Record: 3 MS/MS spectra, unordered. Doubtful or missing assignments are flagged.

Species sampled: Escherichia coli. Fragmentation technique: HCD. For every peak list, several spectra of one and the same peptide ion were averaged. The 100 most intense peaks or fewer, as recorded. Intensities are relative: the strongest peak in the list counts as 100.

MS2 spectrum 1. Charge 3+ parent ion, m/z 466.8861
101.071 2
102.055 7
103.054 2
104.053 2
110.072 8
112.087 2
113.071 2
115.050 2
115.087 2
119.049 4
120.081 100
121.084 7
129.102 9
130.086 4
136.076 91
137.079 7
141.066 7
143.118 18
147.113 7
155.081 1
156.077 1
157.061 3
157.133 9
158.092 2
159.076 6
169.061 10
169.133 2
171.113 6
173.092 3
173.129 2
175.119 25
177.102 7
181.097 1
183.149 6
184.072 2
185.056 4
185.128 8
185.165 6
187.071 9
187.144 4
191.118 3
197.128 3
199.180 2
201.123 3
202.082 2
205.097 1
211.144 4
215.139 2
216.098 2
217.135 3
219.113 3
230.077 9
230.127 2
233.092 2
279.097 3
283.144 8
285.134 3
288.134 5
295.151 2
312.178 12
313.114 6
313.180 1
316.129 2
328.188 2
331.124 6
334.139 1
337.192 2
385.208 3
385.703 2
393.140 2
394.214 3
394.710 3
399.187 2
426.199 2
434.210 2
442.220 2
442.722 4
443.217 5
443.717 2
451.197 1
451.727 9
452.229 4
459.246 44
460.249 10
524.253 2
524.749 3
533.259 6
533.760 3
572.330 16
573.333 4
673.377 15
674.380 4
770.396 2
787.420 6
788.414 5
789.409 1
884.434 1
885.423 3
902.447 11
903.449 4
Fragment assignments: 175.12 is y1; 312.18 is y2; 459.25 is y3; 230.13 is y3++; 572.33 is y4; 673.38 is y5; 337.19 is y5++; 787.42 is y6; 394.21 is y6++; 902.45 is y7; 451.73 is y7++; 533.26 is y8++; 187.07 is b2; 334.14 is b3; 158.09 is y1-NH3; 295.15 is y2-NH3; 442.22 is y3-NH3; 328.19 is y5-H2O++; 770.40 is y6-NH3; 385.21 is y6-H2O++; 385.70 is y6-NH3++; 884.43 is y7-H2O; 885.42 is y7-NH3; 442.72 is y7-H2O++; 443.22 is y7-NH3++; 524.25 is y8-H2O++; 524.75 is y8-NH3++; 169.06 is b2-H2O; 316.13 is b3-H2O; 102.06 is a1; 159.08 is a2; 177.10 is internal GF-CO; 187.14 is internal TI-CO; 197.13 is internal TI-H2O; 202.08 is internal N[Deamidated]N-CO; 205.10 is internal GF; 215.14 is internal TI; 216.10 is internal NT; 230.08 is internal N[Deamidated]N; 279.10 is internal YN[Deamidated]; 285.13 is internal FH; 313.11 is internal N[Deamidated]NT-H2O; 331.12 is internal N[Deamidated]NT; 393.14 is internal YN[Deamidated]N; 110.07 is immonium H; 112.09 is immonium R-NH3; 120.08 is immonium F; 136.08 is immonium Y; 121.08 is immonium F isotope; 137.08 is immonium Y isotope; 313.18 is y2 isotope; 394.71 is y6++ isotope; 443.72 is y7-NH3++ isotope; 452.23 is y7++ isotope; 460.25 is y3 isotope; 533.76 is y8++ isotope; 573.33 is y4 isotope; 674.38 is y5 isotope; 788.41 is y6 isotope; 789.41 is y6 2nd isotope; 903.45 is y7 isotope
First choice: EGFYN[Deamidated]NTIFHR
ID confidence: moderate, 75%
Not ruled out: EGFYNN[Deamidated]TIFHR, very low, 20%
Protein's organism: Escherichia coli

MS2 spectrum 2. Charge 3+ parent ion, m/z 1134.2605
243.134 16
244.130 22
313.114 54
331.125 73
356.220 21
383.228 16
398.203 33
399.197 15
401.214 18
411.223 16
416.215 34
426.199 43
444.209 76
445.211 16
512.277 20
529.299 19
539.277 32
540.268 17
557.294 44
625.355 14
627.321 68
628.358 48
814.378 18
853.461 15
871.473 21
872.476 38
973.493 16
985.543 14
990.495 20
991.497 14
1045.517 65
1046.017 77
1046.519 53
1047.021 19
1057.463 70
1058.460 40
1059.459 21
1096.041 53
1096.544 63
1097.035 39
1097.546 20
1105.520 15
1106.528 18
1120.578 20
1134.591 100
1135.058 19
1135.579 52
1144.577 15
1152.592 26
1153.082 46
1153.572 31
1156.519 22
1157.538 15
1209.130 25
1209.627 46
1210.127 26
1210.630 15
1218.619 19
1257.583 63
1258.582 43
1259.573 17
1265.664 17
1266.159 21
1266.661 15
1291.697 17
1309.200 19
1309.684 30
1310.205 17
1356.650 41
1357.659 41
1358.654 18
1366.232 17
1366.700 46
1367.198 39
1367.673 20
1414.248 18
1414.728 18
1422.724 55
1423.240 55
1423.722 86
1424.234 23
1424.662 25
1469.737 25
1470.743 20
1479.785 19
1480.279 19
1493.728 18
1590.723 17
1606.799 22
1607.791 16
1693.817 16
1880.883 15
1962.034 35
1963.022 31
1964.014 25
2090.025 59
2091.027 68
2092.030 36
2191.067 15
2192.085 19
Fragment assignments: 814.38 is y7; 1057.46 is y10; 1156.52 is y11; 1257.58 is y12; 1356.65 is y13; 1469.74 is y14; 1606.80 is y15; 1693.82 is y16; 2090.03 is y20; 1045.52 is y20++; 2191.07 is y21; 1096.04 is y21++; 1152.59 is y22++; 1209.13 is y23++; 1265.66 is y24++; 1309.20 is y25++; 1422.72 is y27++; 331.13 is b3; 444.21 is b4; 557.29 is b5; 1414.25 is y27-NH3++; 313.11 is b3-H2O; 426.20 is b4-H2O; 539.28 is b5-H2O; 540.27 is b5-NH3; 416.22 is a4; 529.30 is a5; 445.21 is b4 isotope; 1046.02 is y20++ isotope; 1046.52 is y20++ 2nd isotope; 1047.02 is y20++ 3rd isotope; 1058.46 is y10 isotope; 1059.46 is y10 2nd isotope; 1096.54 is y21++ isotope; 1097.04 is y21++ 2nd isotope; 1097.55 is y21++ 3rd isotope; 1153.08 is y22++ isotope; 1153.57 is y22++ 2nd isotope; 1157.54 is y11 isotope; 1209.63 is y23++ isotope; 1210.13 is y23++ 2nd isotope; 1210.63 is y23++ 3rd isotope; 1258.58 is y12 isotope; 1259.57 is y12 2nd isotope; 1266.16 is y24++ isotope; 1266.66 is y24++ 2nd isotope; 1309.68 is y25++ isotope; 1310.21 is y25++ 2nd isotope; 1357.66 is y13 isotope; 1358.65 is y13 2nd isotope; 1414.73 is y27-NH3++ isotope; 1423.24 is y27++ isotope; 1423.72 is y27++ 2nd isotope; 1424.23 is y27++ 3rd isotope; 1470.74 is y14 isotope; 1607.79 is y15 isotope; 2091.03 is y20 isotope; 2092.03 is y20 2nd isotope; 2192.09 is y21 isotope
First choice: ESNLILNSLLLTPLGESHLVTVGGEFQSSSMK
ID confidence: very high, 99%
Not ruled out: none found
Explained intensity: 67%
Backbone bonds with an ion: 17 of 31
Residues whose order the peaks leave open: E1-N3, L6-N7, P13-E16, G23-E25, F26-K32

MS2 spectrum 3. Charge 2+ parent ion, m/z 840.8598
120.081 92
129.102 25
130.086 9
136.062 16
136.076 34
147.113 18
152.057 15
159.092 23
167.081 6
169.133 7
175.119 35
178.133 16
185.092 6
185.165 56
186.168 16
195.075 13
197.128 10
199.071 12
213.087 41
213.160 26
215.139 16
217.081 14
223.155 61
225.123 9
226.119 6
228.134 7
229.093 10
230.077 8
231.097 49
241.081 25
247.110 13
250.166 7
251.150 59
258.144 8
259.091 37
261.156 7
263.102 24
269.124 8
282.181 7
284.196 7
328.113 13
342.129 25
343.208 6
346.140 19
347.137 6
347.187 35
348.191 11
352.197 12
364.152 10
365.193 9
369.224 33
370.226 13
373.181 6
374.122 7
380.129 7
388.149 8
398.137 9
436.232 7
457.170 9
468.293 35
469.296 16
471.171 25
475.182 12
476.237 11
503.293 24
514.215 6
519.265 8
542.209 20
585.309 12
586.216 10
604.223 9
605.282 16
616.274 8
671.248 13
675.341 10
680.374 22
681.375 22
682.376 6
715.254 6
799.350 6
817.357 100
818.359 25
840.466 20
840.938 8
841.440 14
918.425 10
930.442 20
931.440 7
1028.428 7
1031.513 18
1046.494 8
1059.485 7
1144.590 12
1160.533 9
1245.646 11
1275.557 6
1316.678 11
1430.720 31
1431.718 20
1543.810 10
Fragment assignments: 147.11 is y1; 347.19 is y3; 476.24 is y4; 605.28 is y5; 817.36 is y7; 930.44 is y8; 1059.49 is y9; 1160.53 is y10; 1275.56 is y11; 259.09 is b2; 129.10 is y1-H2O; 130.09 is y1-NH3; 258.14 is y2-H2O; 799.35 is y7-H2O; 241.08 is b2-H2O; 388.15 is b3-H2O; 604.22 is b5-H2O; 231.10 is a2; 342.13 is internal PDE; 346.14 is internal FDT-H2O; 364.15 is internal FDT; 374.12 is internal DEE; 471.17 is internal PDEE; 542.21 is internal PDEEA; 671.25 is internal PDEEAE; 120.08 is immonium F; 347.14 is internal FDT-H2O isotope; 348.19 is y3 isotope; 818.36 is y7 isotope; 931.44 is y8 isotope
First choice: EEFDTEIPDEEAEK
ID confidence: very high, 99%
Not ruled out: none found
Explained intensity: 38%
Backbone bonds with an ion: 10 of 13
Protein's organism: Escherichia coli
Residues whose order the peaks leave open: P8-D9, A12-E13